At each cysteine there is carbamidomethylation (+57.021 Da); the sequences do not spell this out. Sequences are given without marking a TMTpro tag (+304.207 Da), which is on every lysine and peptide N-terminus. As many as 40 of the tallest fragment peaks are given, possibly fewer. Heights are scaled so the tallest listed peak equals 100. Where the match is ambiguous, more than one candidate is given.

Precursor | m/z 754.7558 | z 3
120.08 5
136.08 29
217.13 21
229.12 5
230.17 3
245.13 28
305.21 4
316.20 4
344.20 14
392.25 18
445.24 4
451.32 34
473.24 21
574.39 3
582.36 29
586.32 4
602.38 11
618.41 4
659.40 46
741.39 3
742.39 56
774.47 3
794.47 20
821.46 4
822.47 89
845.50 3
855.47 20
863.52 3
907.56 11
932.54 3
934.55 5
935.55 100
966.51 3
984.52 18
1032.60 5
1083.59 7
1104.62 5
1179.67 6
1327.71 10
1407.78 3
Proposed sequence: SPIGYLPFVEICMK (99%)
Modified residues: only the fixed ones
Theoretical neutral mass: 2261.2449 Da
Explained intensity: 93%
Species: Rattus norvegicus
Order not fixed by the main ion series: P2-I3
Peak labels:
- b6, 935.55
- b5, 822.47
- y3, 742.39
- b4, 659.40
- y1, 451.32
- y2, 582.36
- Y immonium, 136.08
- PF internal, 245.13
- PF-CO internal, 217.13
- PFVE internal, 473.24
- y4, 855.47
- a5, 794.47
- b1, 392.25
- y5, 984.52
- PFV internal, 344.20
- b3, 602.38
- a6, 907.56
- y8, 1327.71
- y6, 1083.59
- b8, 1179.67
- b7, 1032.60
- F immonium, 120.08
- VE internal, 229.12
- whole tag, 305.21
- PFVEI internal, 586.32
- y5-H2O, 966.51
- b10, 1407.78
- a3, 574.39

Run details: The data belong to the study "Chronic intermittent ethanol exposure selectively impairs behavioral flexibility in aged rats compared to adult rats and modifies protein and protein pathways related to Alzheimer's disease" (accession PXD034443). The sample was sourced from Rattus norvegicus. The digestion used trypsin. The data come from Q Exactive HF.